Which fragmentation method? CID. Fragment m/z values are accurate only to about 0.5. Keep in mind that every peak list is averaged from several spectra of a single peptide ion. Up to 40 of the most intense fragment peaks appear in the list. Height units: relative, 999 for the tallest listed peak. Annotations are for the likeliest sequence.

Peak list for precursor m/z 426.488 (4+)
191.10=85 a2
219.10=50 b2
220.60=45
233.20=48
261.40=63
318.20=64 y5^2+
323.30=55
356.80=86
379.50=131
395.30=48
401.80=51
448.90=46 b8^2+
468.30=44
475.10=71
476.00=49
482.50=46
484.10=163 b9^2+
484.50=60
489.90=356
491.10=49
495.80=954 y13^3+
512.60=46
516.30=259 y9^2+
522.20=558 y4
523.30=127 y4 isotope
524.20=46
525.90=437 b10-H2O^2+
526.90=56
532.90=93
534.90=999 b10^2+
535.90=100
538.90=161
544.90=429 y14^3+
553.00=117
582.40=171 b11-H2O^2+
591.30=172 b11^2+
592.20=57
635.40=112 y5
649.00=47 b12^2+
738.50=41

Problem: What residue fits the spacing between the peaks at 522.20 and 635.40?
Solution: The spacing comes out at 113.20. That corresponds to leucine or isoleucine (L/I), residue mass 113.08.

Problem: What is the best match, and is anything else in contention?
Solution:
1) AFLRAIHSATLDM[Oxidation]LK, 0.99

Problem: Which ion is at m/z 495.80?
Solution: m/z 495.80 is identified as y13^3+, representing the last 13 residues (LRAIHSATLDMLK), charge 3+.